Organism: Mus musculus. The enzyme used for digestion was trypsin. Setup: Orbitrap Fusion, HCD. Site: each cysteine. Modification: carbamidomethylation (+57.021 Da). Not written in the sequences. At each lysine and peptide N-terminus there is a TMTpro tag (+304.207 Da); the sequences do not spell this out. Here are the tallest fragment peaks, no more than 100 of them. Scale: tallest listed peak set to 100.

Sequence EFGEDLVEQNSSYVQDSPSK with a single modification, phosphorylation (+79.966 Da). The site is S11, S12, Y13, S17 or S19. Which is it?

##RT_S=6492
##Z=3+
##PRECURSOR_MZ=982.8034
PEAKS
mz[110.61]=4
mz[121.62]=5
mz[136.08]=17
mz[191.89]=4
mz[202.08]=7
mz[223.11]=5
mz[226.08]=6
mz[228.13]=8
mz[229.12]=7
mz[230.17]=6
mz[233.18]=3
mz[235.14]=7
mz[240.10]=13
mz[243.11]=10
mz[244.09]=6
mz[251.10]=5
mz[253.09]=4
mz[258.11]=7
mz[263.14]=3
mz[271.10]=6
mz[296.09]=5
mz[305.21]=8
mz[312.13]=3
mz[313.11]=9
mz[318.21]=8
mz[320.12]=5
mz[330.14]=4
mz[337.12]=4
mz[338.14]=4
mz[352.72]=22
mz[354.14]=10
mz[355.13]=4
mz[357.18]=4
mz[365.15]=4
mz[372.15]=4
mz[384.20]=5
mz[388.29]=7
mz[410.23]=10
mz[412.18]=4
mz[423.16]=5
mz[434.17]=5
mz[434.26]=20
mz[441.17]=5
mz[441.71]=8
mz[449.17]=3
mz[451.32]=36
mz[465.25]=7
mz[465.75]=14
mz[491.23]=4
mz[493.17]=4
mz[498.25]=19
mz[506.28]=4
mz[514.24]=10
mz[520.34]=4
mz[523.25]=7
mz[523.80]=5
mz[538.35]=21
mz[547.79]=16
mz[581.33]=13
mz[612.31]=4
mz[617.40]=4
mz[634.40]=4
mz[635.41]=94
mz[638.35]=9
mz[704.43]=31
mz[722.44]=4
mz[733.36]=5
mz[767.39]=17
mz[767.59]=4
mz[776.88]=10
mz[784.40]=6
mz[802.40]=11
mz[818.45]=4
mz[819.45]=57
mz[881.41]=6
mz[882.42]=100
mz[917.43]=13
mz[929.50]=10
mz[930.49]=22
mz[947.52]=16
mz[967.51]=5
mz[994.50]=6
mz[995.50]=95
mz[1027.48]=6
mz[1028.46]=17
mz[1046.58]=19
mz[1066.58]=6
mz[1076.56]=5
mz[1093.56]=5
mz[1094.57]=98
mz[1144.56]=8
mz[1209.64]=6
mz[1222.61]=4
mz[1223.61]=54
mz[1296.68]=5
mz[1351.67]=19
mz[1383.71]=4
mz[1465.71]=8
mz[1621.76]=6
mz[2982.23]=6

Judged by y3^2+ at 318.21, y2 at 538.35 and y3 at 635.41, the fit is to S17 and not to S19. Fits S17, not Y13: y4 at 802.40, y5 at 917.43 and y7 at 1144.56. Ion(s) y4 at 802.40, y5 at 917.43 and y7 at 1144.56: match for S17, no match for S12. With the modification at S17, the peptide reads EFGEDLVEQNSSYVQDS[Phospho]PSK.

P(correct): 99%
Ion assignments: 136.08 (Imm-Y) | 202.08 (int NS) | 223.11 (int SY-CO) | 228.13 (int VQ) | 229.12 (int DL) | 235.14 (int YV-CO) | 240.10 (int EQ-H2O) | 243.11 (int QN) | 244.09 (int QD) | 251.10 (int SY) | 258.11 (int EQ) | 263.14 (int YV) | 305.21 (tag ion) | 312.13 (int QNS-H2O) | 318.21 (y3^2+) | 320.12 (int SSY-H2O) | 330.14 (int QNS) | 338.14 (int SSY) | 352.72 (y4-H3PO4^2+) | 354.14 (int EQN-H2O) | 357.18 (int VEQ) | 372.15 (int EQN) | 410.23 (y5-H3PO4^2+) | 434.26 (b1) | 449.17 (int FGED) | 451.32 (y1) | 514.24 (y6-H2O^2+) | 520.34 (y2-H2O) | 523.25 (y6^2+) | 523.80 (y7-H3PO4^2+) | 538.35 (y2) | 581.33 (b2) | 617.40 (y3-H2O) | 635.41 (y3) | 638.35 (b3) | 704.43 (y4-H3PO4) | 767.39 (b4) | 784.40 (y4-H2O) | 802.40 (y4) | 819.45 (y5-H3PO4) | 882.42 (b5) | 917.43 (y5) | 947.52 (y6-H3PO4) | 967.51 (a6) | 995.50 (b6) | 1027.48 (y6-H2O) | 1028.46 (y6-NH3) | 1046.58 (y7-H3PO4) | 1066.58 (a7) | 1076.56 (b7-H2O) | 1094.57 (b7) | 1144.56 (y7) | 1209.64 (y8-H3PO4) | 1223.61 (b8) | 1296.68 (y9-H3PO4) | 1351.67 (b9) | 1383.71 (y10-H3PO4) | 1465.71 (b10) | 1621.76 (b12-H2O)